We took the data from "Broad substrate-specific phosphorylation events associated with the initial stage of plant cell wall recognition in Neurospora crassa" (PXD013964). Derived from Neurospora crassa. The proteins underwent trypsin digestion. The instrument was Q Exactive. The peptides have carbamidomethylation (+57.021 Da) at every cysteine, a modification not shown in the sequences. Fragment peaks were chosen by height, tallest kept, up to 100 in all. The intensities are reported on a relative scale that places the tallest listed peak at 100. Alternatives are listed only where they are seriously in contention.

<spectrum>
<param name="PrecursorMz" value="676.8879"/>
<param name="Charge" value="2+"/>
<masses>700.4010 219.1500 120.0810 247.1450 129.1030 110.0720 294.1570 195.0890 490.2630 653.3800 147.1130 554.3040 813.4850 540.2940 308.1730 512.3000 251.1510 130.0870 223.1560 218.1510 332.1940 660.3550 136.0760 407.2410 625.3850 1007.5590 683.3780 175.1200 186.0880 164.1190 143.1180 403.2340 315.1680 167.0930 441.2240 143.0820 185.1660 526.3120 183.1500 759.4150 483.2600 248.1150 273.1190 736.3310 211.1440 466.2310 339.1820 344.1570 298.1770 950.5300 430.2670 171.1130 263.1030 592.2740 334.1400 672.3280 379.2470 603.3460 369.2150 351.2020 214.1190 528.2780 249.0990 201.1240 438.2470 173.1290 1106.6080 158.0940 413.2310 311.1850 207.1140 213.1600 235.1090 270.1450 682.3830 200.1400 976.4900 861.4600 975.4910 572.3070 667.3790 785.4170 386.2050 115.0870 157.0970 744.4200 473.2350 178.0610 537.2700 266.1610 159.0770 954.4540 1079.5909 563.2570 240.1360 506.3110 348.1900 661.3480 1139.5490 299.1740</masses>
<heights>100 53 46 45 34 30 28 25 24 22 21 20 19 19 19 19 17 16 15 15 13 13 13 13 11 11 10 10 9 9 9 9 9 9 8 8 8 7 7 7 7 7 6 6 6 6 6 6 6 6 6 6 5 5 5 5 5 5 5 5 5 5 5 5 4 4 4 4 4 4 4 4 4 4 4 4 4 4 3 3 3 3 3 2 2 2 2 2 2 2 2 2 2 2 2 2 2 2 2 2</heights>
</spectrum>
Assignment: VFVGHLPISANAK (prob. 0.99)
Mods: none | Matched intensity: 73% | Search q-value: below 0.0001 | Protein match: Alanine--tRNA ligase (ALA1, Q7SHP9) | Protein's organism: Neurospora crassa | Neutral mass: 1351.761 Da | Residues the ladder does not order: V1-F2, S9-A10
Ions assigned: 147.11 y1 | 218.15 y2 | 332.19 y3 | 490.26 y5 | 603.35 y6 | 700.40 y7 | 813.49 y8 | 407.24 y8^2 | 1007.56 y10 | 247.15 b2 | 403.23 b4 | 540.29 b5 | 653.38 b6 | 129.10 y1-18 | 130.09 y1-17 | 200.14 y2-18 | 201.12 y2-17 | 315.17 y3-17 | 386.21 y4-17 | 473.24 y5-17 | 682.38 y7-18 | 683.38 y7-17 | 219.15 a2 | 512.30 a5 | 625.39 a6 | 157.10 internal VG | 158.09 internal AN-28 | 159.08 internal SA | 167.09 internal GH-28 | 183.15 internal LP-28 | 186.09 internal AN | 195.09 internal GH | 211.14 internal LP | 223.16 internal HL-28 | 251.15 internal HL | 273.12 internal SAN | 294.16 internal VGH | 298.18 internal PIS | 308.17 internal GHL | 344.16 internal SANA | 369.22 internal PISA | 441.22 internal FVGH | 483.26 internal PISAN | 110.07 imm H | 120.08 imm F